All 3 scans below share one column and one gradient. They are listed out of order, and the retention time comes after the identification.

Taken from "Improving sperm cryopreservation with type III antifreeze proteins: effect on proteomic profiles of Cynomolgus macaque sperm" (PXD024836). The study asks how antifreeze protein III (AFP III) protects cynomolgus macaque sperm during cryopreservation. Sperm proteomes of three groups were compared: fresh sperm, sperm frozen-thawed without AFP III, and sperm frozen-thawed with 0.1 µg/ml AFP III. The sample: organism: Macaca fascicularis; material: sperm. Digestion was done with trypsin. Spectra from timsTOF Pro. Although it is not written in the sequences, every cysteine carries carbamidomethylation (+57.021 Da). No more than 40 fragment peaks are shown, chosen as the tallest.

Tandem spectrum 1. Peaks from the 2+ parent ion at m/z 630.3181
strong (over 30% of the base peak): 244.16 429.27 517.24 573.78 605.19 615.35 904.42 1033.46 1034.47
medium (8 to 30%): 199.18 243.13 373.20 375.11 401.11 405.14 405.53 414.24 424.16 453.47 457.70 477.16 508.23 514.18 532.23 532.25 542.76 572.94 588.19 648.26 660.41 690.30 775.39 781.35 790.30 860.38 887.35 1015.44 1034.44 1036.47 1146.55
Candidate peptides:
1. LLEECWGKPK 0.99
Assigned peaks: y2 at 244.16; y4 at 429.27; y5 at 615.35; y6 at 775.39; y7 at 904.42; y8 at 1033.46; y8 2+ at 517.24; y9 at 1146.55; y8-H2O at 1015.44; internal CWGK at 532.23
tR = 37.2 min

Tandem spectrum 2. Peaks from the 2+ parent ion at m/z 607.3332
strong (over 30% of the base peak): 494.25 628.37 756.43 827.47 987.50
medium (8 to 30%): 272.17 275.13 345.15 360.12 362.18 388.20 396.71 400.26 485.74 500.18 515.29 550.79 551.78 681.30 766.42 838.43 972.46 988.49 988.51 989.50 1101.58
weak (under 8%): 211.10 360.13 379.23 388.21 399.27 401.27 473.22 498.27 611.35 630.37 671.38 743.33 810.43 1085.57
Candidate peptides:
1. LLCAQIDKPR 0.99
Assigned peaks: y2 at 272.17; y3 at 400.26; y4 at 515.29; y5 at 628.37; y6 at 756.43; y7 at 827.47; y8 at 987.50; y8 2+ at 494.25; y9 2+ at 550.79; y4-NH3 at 498.27; y5-NH3 at 611.35; y7-NH3 at 810.43; y8-NH3 2+ at 485.74; internal CAQ at 360.13
tR = 11.0 min

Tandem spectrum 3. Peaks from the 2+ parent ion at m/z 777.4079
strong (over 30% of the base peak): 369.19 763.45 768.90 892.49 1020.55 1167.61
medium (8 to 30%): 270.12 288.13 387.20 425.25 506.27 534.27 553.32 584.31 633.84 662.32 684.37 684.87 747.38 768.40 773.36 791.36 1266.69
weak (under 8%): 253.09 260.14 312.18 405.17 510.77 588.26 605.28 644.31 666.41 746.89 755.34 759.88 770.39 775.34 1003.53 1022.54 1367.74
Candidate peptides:
1. WTVFQEPIQLHR 0.99
Assigned peaks: y2 at 312.18; y3 at 425.25; y4 at 553.32; y5 at 666.41; y6 at 763.45; y7 at 892.49; y8 at 1020.55; y8 2+ at 510.77; y9 at 1167.61; y9 2+ at 584.31; y10 at 1266.69; y10 2+ at 633.84; y11 at 1367.74; y11 2+ at 684.37; b2 at 288.13; b3 at 387.20; b4 at 534.27; b5 at 662.32; b6 at 791.36; y8-NH3 at 1003.53; b2-H2O at 270.12; b3-H2O at 369.19; b5-H2O at 644.31; b6-H2O at 773.36; a2 at 260.14; a4 at 506.27; p-H2O 2+ at 768.40; p-NH3 2+ at 768.90; internal FQE at 405.17; y11 2+ iso1 at 684.87
tR = 57.9 min